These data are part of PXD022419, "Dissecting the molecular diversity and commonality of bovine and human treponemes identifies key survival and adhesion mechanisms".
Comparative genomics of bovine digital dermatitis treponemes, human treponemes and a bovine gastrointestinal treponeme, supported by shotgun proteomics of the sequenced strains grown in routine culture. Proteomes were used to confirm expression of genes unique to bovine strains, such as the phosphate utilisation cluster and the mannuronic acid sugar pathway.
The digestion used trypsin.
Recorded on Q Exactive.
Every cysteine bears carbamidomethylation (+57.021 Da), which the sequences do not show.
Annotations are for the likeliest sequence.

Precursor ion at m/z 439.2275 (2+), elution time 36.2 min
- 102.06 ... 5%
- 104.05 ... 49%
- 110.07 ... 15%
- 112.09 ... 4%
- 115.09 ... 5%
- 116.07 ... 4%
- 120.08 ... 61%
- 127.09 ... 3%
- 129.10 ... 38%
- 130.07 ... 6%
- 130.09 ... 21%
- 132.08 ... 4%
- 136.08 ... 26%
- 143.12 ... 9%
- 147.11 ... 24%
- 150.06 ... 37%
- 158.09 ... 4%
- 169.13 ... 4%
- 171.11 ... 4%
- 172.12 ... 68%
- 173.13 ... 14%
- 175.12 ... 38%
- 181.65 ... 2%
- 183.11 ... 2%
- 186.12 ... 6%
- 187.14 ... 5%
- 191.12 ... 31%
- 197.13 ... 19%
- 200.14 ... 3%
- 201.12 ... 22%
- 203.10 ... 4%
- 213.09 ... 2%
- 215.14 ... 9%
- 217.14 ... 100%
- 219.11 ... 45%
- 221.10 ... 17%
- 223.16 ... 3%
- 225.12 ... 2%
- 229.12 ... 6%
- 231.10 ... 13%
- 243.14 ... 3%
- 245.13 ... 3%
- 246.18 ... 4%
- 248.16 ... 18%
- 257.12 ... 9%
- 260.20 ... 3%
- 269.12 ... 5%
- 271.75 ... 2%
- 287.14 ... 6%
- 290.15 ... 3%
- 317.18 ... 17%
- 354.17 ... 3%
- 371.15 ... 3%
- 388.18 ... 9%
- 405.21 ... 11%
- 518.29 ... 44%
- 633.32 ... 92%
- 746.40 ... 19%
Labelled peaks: y(1) at 175.12, y(3) at 405.21, y(4) at 518.29, y(5) at 633.32, y(6) at 746.40, b(2) at 245.13, y(1)-NH3 at 158.09, y(2)-NH3 at 287.14, y(3)-NH3 at 388.18, a(2) at 217.14, immonium E at 102.06, immonium M at 104.05, immonium R-NH3 at 112.09
Ranked matches:
#1 MIDITER - 99%
Modified residues: none
Calculated mass: 876.4375 Da
Matched intensity: 39%
Backbone bonds with an ion: 5 of 6
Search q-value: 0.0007
Precursor neutral mass: 876.440 Da
Order not fixed by the main ion series: T5-E6